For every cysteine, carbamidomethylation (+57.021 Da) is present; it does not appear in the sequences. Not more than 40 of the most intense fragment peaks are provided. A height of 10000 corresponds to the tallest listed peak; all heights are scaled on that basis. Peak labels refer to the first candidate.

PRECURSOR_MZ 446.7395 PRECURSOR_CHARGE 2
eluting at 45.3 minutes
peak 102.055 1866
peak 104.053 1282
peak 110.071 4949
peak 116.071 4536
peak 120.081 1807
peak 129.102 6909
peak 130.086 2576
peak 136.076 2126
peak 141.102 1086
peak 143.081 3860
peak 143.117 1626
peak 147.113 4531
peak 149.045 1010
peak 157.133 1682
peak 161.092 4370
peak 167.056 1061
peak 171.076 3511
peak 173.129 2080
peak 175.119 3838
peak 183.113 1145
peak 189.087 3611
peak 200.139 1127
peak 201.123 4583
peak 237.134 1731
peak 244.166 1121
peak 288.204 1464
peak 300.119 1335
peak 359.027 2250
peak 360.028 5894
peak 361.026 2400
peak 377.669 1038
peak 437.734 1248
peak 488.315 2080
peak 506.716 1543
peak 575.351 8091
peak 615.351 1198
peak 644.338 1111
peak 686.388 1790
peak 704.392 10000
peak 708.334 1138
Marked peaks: 102.055 imm E; 161.092 a2; 171.076 b2-H2O; 175.119 y1; 189.087 b2; 288.204 y2; 300.119 b3-H2O; 437.734 precursor-H2O 2+; 488.315 y4; 575.351 y5; 686.388 y6-H2O; 704.392 y6
Best match: STESSLLR
Probability correct: 0.99
Mods: none; Chemical formula: C36H65N11O15; Calculated mass: 891.4662 Da; Bonds covered: 5 of 7; From protein: P2Y purinoceptor 4 (P2RY4, P51582); Position in protein: 3-10; Protein's organism: Homo sapiens; Neutral mass: 891.464 Da; Stretches of unproven order: S1-T2, S5-L6

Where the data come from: The protease here was trypsin. Fragmentation used: HCD.